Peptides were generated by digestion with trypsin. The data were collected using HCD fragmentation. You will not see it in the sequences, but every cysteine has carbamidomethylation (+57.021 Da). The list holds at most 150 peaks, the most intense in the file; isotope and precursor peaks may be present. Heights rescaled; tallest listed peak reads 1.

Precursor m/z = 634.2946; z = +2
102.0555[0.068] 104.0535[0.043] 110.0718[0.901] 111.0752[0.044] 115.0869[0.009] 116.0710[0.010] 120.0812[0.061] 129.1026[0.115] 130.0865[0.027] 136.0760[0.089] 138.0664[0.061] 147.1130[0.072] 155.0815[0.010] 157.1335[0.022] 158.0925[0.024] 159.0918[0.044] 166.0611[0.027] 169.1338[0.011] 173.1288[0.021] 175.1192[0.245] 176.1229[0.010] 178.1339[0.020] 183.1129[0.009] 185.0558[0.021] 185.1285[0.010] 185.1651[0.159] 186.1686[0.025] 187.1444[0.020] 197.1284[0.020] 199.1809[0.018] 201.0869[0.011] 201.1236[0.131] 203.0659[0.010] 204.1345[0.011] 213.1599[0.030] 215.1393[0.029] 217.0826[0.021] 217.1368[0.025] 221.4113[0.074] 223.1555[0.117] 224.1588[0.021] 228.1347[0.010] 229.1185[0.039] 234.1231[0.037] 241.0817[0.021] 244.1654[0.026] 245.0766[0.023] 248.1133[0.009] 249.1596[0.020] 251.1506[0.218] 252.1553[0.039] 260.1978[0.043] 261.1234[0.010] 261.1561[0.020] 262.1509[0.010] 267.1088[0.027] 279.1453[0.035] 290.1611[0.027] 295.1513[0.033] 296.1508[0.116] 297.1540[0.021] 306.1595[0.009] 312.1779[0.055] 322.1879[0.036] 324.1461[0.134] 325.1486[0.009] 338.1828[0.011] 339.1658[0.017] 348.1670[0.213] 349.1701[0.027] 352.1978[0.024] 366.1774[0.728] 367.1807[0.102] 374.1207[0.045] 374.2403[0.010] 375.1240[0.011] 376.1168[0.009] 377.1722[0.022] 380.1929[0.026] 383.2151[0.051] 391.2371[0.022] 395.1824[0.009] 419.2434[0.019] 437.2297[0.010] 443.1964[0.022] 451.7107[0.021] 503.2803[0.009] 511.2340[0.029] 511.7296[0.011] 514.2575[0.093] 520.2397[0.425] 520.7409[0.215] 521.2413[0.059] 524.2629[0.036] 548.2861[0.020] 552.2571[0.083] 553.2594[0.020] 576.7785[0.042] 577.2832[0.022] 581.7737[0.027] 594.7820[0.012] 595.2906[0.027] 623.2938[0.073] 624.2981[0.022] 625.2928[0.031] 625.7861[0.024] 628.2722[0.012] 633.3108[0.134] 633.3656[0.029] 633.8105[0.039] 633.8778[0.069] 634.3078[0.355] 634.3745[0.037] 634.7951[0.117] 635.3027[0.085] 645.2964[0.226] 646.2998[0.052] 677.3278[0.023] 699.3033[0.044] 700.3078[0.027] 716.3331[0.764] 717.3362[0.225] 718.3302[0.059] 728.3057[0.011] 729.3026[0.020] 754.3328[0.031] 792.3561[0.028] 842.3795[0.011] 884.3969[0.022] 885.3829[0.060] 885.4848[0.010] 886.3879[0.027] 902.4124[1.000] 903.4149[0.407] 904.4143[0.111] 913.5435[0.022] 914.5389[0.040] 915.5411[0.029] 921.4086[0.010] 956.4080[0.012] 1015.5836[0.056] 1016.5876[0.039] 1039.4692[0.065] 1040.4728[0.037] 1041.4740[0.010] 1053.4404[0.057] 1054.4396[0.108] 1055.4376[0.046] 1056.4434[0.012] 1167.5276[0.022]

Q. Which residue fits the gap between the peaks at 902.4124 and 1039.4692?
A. Delta = 137.0568; match: histidine (H) (residue mass 137.0589).

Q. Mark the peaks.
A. 902.41 (y7) | 110.07 (imm(H)) | 716.33 (y6) | 366.18 (b3) | 520.24 (y8^2) | 903.41 (y7+i) | 175.12 (y1) | 645.30 (y5) | 717.34 (y6+i) | 251.15 (internal LH) | 520.74 (y8^2+i) | 348.17 (b3-18) | 324.15 (internal HW) | 201.12 (a2) | 223.16 (internal LH-28) | 296.15 (internal HW-28) | 904.41 (y7+2i) | 367.18 (b3+i) | 514.26 (y4) | 552.26 (b4) | 623.29 (b5) | 1039.47 (y8) | 885.38 (b7) | 521.24 (y8^2+2i) | 312.18 (y2) | 646.30 (y5+i) | 383.22 (y3) | 111.08 (imm(H)+i) | 159.09 (imm(W)) | 699.30 (y6-17) | 104.05 (imm(M)) | 576.78 (y9^2) | 252.16 (internal LH+i) | 229.12 (b2) | 1040.47 (y8+i) | 524.26 (a4) | 295.15 (y2-17) | 754.33 (b6) | 625.29 (p-18^2) | 349.17 (b3-18+i) | 700.31 (y6-17+i) | 886.39 (b7+i) | 625.79 (p-17^2) | 158.09 (y1-17) | 577.28 (y9^2+i) | 624.30 (b5+i) | 224.16 (internal LH-28+i) | 297.15 (internal HW-28+i) | 451.71 (y7^2) | 553.26 (b4+i) | 956.41 (b8) | 628.27 (y5-17) | 338.18 (a3) | 1041.47 (y8+2i) | 176.12 (y1+i) | 437.23 (internal LHW) | 395.18 (internal HWA) | 325.15 (internal HW+i)

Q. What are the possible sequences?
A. DLHWAMMAHR
Probability: 0.99
Another precursor seems to contribute: EHLLDDEEEDEEIMR [z=3] - 267.11 (b2) | 306.16 (y2) | 380.19 (b3) | 419.24 (y3) | 548.29 (y4) | 677.33 (y5) | 792.36 (y6)